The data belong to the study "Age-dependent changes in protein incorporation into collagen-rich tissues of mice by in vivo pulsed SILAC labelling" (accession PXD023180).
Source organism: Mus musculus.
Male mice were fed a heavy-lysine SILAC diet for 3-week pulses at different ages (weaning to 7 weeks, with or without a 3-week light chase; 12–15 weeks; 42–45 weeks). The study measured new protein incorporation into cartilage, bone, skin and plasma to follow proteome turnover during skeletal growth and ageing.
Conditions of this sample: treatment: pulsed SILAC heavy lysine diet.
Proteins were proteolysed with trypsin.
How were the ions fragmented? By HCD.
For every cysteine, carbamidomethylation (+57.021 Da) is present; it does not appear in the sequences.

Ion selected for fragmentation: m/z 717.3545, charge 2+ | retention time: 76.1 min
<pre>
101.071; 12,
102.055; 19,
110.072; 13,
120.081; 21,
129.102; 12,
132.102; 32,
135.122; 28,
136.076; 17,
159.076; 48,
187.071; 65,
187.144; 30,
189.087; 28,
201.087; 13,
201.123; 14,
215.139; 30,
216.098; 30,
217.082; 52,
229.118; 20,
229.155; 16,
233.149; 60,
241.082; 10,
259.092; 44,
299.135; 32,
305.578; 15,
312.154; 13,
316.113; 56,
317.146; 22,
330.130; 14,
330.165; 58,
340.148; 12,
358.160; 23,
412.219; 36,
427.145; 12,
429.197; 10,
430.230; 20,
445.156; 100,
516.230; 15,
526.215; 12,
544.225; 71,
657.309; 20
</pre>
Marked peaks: 132.102 (y1 +I); 233.149 (y2 +T); 187.071 (b2 +DA); 316.113 (b3 +E); 445.156 (b4 +E); 544.225 (b5 +V); 657.309 (b6 +I); 215.139 (y2-H2O); 330.165 (y3-H2O); 427.145 (b4-H2O); 526.215 (b5-H2O); 159.076 (a2); 516.230 (a5); 189.087 (internal DT-CO); 201.087 (internal AE); 201.123 (internal IS); 216.098 (internal SQ); 217.082 (internal DT); 229.118 (internal EV); 241.082 (internal EE-H2O); 259.092 (internal EE); 299.135 (internal SQT-H2O); 317.146 (internal SQT); 330.130 (internal AEE); 340.148 (internal EEV-H2O); 358.160 (internal EEV); 429.197 (internal AEEV); 430.230 (internal ISQT); 101.071 (imm. Q); 102.055 (imm. E)
Putative IDs: {"DAEEVISQTIDTI": "99%"}
Modified residues: none
Formula: C60H100N14O26
Intensity explained: 83%
Protein: Collagen alpha-1(VI) chain (Col6a1, Q04857)
Protein positions: 222-234
Protein's organism: Mus musculus
Specificity: one end was not made by the enzyme
Residues the ladder does not order: D1-A2, S7-D11